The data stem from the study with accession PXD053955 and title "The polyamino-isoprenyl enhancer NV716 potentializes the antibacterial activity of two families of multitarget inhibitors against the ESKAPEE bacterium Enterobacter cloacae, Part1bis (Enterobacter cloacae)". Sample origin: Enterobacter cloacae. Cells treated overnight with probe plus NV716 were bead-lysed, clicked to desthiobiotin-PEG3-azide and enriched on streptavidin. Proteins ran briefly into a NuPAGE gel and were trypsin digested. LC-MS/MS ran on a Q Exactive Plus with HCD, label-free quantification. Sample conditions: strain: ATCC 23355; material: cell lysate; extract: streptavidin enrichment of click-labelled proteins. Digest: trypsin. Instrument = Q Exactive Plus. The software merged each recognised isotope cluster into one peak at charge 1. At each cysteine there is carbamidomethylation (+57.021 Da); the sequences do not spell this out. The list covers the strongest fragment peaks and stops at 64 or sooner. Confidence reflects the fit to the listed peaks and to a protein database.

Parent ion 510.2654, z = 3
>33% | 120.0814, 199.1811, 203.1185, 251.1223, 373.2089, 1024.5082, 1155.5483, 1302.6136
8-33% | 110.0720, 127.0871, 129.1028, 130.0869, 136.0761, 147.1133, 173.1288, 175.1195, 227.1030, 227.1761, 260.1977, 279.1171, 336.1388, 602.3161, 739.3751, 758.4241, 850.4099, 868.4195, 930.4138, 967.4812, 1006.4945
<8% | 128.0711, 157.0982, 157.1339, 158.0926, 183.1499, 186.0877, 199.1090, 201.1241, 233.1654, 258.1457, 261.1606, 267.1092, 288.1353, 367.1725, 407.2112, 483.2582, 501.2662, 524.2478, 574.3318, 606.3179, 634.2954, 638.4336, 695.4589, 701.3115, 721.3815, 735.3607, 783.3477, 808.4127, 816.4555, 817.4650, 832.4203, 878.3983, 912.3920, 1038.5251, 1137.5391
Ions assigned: 147.11: y1 +K | 373.21: y3 +PE | 501.27: y4 +Q | 602.32: y5 +T | 739.38: y6 +H | 868.42: y7 +E | 967.48: y8 +V | 1024.51: y9 +G | 1155.55: y10 +M | 1302.61: y11 +F | 227.18: b2 +LI | 129.10: y1-H2O | 130.09: y1-NH3 | 258.15: y2-H2O | 483.26: y4-H2O | 850.41: y7-H2O | 1006.49: y9-H2O | 1137.54: y10-H2O | 199.18: a2 | 157.10: internal GV | 199.11: internal PE-CO | 227.10: internal PE | 233.17: internal IF-CO | 251.12: internal FM-CO | 261.16: internal IF | 267.11: internal EH | 279.12: internal FM | 336.14: internal FMG | 367.17: internal HTQ | 110.07: imm. H | 120.08: imm. F
Possible identities: {"LIFMGVEHTQPEK": "99%"}
Molecular formula: C69H109N17O20S
Error: -0.8 ppm
Cleavages seen: 10 of 12
Neutral mass: 1527.774 Da
Order not shown by the fragments: P11-E12